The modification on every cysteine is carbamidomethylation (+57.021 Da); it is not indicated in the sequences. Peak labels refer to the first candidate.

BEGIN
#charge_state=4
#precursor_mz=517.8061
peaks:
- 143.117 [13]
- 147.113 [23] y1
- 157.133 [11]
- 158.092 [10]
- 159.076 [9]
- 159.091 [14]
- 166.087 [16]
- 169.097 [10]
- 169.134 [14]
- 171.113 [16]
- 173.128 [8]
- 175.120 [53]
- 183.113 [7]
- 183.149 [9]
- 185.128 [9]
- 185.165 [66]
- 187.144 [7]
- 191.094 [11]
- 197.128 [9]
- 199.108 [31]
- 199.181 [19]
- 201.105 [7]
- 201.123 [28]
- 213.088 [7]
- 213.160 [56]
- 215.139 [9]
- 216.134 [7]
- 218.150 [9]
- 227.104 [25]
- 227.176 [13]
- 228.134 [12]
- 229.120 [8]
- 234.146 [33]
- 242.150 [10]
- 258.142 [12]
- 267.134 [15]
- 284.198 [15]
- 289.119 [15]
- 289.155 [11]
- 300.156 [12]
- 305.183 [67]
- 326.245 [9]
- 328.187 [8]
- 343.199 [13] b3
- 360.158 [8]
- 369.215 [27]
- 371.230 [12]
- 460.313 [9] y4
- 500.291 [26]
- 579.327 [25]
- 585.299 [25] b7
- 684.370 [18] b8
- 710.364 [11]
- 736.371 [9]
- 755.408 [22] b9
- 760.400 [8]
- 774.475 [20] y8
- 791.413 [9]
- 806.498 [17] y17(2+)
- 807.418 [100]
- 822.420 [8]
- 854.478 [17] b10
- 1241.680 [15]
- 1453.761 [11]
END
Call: KVDGGAGVAVLVDLGSAVLTVK
Confidence in the match: 0.90
Other contenders: none close
Modifications: none
Chemical formula: C92H162N24O29
Calculated monoisotopic mass: 2067.1940 Da
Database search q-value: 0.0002

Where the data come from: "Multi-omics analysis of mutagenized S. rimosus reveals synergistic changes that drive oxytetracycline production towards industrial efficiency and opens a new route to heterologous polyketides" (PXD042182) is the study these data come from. The sample under study is from Streptomyces rimosus subsp. rimosus. Conditions of this sample: material: cells. Digestion was done with trypsin. Analysis was carried out on Q Exactive HF. The peak lists were processed by MaxQuant, which moves fragments of known charge to their 1+ m/z.